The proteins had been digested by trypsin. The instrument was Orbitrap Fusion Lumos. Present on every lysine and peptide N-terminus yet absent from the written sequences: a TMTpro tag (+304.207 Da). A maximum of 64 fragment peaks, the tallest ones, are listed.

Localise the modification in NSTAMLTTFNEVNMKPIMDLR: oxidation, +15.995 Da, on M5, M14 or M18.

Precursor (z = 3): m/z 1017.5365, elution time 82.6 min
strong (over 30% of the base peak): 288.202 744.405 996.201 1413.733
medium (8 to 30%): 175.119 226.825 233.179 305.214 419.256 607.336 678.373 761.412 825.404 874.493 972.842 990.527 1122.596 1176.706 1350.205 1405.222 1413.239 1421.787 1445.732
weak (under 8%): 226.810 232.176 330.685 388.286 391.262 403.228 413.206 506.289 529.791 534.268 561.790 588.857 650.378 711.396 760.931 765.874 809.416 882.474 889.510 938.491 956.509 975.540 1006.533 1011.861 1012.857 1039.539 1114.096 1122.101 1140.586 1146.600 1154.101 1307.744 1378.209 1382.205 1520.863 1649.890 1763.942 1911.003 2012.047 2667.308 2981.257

The modification sits at M5, so the peptide is NSTAM[Oxidation]LTTFNEVNMKPIMDLR. The site that agrees with b5 at 825.404, y9 at 1421.787 and y10 at 1520.863 is M5 and not M14. The ion evidence from y6 at 744.405, b5 at 825.404 and y9 at 1421.787 matches a modified M5 and not a modification on M18.

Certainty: 99%
Ion assignments:
m/z 175.12: y1 +R
m/z 288.20: y2 +L
m/z 403.23: y3 +D
m/z 534.27: y4 +M
m/z 744.41: y6 +PI
m/z 1176.71: y7 +K
m/z 588.86: y7^2
m/z 1307.74: y8 +M
m/z 1421.79: y9 +N
m/z 711.40: y9^2
m/z 1520.86: y10 +V
m/z 760.93: y10^2
m/z 1649.89: y11 +E
m/z 1763.94: y12 +N
m/z 882.47: y12^2
m/z 1911.00: y13 +F
m/z 2012.05: y14 +T
m/z 1006.53: y14^2
m/z 419.26: b1 +N
m/z 506.29: b2 +S
m/z 607.34: b3 +T
m/z 678.37: b4 +A
m/z 825.40: b5 +M[Oxidation]
m/z 938.49: b6 +L
m/z 1039.54: b7 +T
m/z 1140.59: b8 +T
m/z 1154.10: b15^2
m/z 1382.21: b19^2
m/z 761.41: b5-CH4SO
m/z 874.49: b6-CH4SO
m/z 975.54: b7-CH4SO
m/z 391.26: a1
m/z 650.38: a4
m/z 996.20: parent-CH4SO^3
m/z 1011.86: parent-NH3^3
m/z 305.21: intact tag